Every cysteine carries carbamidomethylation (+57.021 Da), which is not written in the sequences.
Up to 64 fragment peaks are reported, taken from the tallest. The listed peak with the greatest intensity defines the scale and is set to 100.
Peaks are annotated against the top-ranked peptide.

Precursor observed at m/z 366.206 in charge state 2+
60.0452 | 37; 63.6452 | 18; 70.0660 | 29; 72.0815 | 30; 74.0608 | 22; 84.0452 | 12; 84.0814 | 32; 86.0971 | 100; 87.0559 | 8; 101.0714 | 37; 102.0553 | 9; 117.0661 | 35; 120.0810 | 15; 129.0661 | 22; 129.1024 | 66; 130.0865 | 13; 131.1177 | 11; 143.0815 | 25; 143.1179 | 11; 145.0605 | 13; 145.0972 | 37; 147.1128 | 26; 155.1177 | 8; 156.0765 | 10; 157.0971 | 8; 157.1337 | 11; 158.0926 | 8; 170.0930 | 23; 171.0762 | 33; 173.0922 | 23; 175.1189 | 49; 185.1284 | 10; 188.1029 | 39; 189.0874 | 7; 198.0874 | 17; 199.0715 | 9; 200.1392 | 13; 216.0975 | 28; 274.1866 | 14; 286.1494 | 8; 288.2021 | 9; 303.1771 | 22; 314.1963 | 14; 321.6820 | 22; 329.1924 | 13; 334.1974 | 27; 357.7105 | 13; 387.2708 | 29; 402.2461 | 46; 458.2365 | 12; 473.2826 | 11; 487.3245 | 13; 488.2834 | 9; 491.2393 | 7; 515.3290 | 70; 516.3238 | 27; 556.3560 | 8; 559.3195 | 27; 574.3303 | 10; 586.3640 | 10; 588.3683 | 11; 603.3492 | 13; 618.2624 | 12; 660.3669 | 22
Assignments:
175.1189: y1 +R
559.3195: y5
660.3669: y6 +T
173.0922: b2 +AT
158.0926: y1-NH3
321.6820: y6-H2O 2+
145.0972: a2
74.0608: T immonium
84.0452: E-H2O immonium
86.0971: L/I immonium
102.0553: E immonium
Rank 1: ATLAEAR
Est. probability: 0.45
Also possible: something else, probability 0.55

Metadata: Experimental condition: organism: Synechococcus; treatment: cyanophage infection. The digesting enzyme was trypsin. Setup: Q Exactive, HCD.